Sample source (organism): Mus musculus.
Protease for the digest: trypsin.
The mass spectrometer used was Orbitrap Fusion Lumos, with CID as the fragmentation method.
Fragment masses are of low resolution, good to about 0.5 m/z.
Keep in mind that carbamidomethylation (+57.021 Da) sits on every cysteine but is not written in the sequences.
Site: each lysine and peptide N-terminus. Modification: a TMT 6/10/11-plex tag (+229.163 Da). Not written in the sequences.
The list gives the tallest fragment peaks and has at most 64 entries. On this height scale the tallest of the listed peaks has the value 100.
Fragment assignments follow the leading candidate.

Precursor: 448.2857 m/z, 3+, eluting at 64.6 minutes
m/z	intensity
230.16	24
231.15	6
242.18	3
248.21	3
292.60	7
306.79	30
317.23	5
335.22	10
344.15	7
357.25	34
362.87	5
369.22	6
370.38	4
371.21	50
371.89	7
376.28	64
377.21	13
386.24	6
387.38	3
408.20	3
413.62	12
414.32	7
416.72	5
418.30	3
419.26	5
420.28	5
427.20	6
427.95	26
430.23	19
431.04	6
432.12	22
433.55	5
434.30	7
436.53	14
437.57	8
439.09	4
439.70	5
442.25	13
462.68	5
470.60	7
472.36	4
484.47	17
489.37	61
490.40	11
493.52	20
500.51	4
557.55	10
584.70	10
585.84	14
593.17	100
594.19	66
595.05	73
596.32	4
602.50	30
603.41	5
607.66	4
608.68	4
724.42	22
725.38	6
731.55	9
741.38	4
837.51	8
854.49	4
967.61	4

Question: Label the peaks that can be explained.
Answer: 376.28 is y1 | 489.37 is y2 | 602.50 is y3 | 731.55 is y4 | 386.24 is b1 | 306.79 is b3 2+ | 741.38 is b4 | 371.21 is b4 2+ | 854.49 is b5 | 427.95 is b5 2+ | 967.61 is b6 | 484.47 is b6 2+ | 472.36 is y2-NH3 | 357.25 is y4-H2O 2+ | 724.42 is b4-NH3 | 442.25 is parent-H2O 3+ | 377.21 is y1 isotope | 490.40 is y2 isotope | 603.41 is y3 isotope | 725.38 is b4-NH3 isotope

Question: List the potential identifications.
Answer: RPEEIIK
Certainty: 99%

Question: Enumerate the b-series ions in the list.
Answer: b1, b3, b4, b5 and b6.